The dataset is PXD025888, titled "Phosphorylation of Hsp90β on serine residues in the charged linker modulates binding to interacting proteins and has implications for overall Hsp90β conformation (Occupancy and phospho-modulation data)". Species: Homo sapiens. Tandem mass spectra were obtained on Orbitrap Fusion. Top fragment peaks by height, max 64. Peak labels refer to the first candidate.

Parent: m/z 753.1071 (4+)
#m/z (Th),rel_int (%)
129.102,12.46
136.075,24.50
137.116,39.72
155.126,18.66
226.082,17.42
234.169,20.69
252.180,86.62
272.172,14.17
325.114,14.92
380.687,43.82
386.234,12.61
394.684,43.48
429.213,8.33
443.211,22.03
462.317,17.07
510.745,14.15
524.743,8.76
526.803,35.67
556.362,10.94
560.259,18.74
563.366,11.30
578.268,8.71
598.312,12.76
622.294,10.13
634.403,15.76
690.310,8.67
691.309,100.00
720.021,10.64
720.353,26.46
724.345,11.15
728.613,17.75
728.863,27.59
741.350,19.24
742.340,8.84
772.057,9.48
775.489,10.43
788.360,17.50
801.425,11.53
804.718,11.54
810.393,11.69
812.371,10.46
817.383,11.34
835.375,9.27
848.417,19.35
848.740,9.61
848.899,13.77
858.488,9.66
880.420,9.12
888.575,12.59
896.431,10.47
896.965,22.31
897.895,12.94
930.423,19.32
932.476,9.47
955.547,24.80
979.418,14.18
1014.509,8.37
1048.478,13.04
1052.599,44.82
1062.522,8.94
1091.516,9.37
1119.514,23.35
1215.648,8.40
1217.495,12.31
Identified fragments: 155.126 [y1 +K(+8.01)]; 252.180 [y2 +P]; 462.317 [y4 +PL]; 563.366 [y5 +T]; 634.403 [y6 +A]; 386.234 [y7²⁺ +H]; 858.488 [y8 +S]; 955.547 [y9 +P]; 1052.599 [y10 +P]; 526.803 [y10²⁺]; 1215.648 [y11 +Y]; 896.965 [y16²⁺]; 598.312 [y16³⁺]; 932.476 [y17²⁺ +A]; 622.294 [b4]; 1217.495 [b9]; 979.418 [b15²⁺]; 137.116 [y1-H2O]; 234.169 [y2-H2O]; 691.309 [b5-H3PO4]; 788.360 [b6-H3PO4]; 394.684 [b6-H3PO4²⁺]; 443.211 [b7-H3PO4²⁺]; 1048.478 [b8-H3PO4]; 524.743 [b8-H3PO4²⁺]; 1119.514 [b9-H3PO4]; 560.259 [b9-H3PO4²⁺]; 848.899 [b14-H3PO4²⁺]; 930.423 [b15-H3PO4²⁺]; 728.613 [p-H3PO4⁴⁺]; 429.213 [internal PPYA]; 578.268 [internal PSHQQ]; 136.075 [Y immonium]; 728.863 [p-H3PO4⁴⁺ 13C]
Proposed peptides: {"YR(+10.01)EYS(+79.97)PPYAPSHQQYPPSHATPLPK(+8.01)": "99%"}
PTMs: a heavy SILAC label on R2, phosphorylation on S5 and a heavy SILAC label on K25
Mass error: +0.5 ppm
Backbone bonds with an ion: 13 of 24
Source protein: Zinc finger CCCH domain-containing protein 4 (ZC3H4, Q9UPT8)
Location: 155-179
Taxon: Homo sapiens
Order not fixed by the main ion series: Y1-Y4, S5-Y8, P10-Q14, P22-L23